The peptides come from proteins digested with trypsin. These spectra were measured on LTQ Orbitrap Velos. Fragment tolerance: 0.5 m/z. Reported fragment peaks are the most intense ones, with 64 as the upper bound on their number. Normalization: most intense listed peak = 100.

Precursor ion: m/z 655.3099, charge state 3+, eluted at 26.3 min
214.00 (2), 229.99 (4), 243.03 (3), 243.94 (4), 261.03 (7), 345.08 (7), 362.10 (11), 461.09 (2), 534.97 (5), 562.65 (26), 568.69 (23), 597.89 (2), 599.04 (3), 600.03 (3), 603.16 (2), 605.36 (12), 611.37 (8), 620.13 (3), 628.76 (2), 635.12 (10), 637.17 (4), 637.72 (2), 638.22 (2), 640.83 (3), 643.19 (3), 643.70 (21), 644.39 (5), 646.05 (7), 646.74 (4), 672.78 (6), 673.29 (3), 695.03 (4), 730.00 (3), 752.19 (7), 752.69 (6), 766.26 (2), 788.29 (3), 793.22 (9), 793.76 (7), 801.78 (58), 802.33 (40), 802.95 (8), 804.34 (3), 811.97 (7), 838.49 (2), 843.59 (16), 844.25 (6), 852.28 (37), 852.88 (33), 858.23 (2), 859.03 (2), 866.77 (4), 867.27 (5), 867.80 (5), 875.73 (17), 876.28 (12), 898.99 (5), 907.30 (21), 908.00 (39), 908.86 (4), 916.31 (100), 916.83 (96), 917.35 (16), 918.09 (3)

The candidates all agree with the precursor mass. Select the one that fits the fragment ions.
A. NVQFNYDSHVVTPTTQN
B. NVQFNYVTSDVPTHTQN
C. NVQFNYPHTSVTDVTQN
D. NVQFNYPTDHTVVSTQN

The answer is C. In terms of matched b and y ions, the counts are 12 for A, 11 for B, 15 for C and 11 for D.

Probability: 99%
Peak labels: 214.00 = b2; 261.03 = y2; 362.10 = y3; 600.03 = y11^2; 603.16 = b5; 644.39 = b11^2; 695.03 = b12^2; 766.26 = b6; 793.22 = b14-H2O^2 or b14-NH3^2; 801.78 = b14^2; 811.97 = y14^2; 843.59 = b15-H2O^2; 852.28 = b15^2; 875.73 = y15^2; 907.30 = b16-H2O^2; 916.31 = b16^2